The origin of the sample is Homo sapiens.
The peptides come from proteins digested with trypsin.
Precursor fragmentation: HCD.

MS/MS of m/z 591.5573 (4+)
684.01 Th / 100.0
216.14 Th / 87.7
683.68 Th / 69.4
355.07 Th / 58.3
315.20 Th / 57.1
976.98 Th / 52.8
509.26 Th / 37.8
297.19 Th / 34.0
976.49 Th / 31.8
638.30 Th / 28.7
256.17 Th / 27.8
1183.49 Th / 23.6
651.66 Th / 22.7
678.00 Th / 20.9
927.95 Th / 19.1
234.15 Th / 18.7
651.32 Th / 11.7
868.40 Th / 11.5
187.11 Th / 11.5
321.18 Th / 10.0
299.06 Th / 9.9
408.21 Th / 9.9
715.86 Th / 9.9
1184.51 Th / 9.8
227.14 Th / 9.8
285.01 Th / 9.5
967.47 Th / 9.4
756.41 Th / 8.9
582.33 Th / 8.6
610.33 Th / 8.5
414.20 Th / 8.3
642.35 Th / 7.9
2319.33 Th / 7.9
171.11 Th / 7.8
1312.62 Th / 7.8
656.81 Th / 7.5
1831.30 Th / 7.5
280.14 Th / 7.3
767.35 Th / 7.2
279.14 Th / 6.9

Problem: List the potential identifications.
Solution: SKVPPSTQVKKGEETEETSSSK [confident, 99%]

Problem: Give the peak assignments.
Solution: 216.14 b2, 234.15 y2, 297.19 b3-H2O, 315.20 b3, 321.18 y3, 408.21 y4, 414.20 internal PSTQ, 509.26 y5, 610.33 internal PPSTQV, 638.30 y6, 651.32 y18(3+), 651.66 y18(3+) 13C, 683.68 y19(3+), 684.01 y19(3+) 13C, 767.35 y7, 868.40 y8, 927.95 y17(2+), 967.47 y18-H2O(2+), 976.49 y18(2+), 1183.49 y11

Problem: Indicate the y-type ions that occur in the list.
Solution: y2, y3, y4, y5, y6, y7, y8, y11, y17, y18 and y19.

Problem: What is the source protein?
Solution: Craniofacial development protein 1 (CFDP1, Q9UEE9), residues 125 to 146.

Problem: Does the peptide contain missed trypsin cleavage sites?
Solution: Yes; the enzyme missed 3, after K2, K10 and K11.

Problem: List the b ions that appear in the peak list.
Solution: b2 and b3.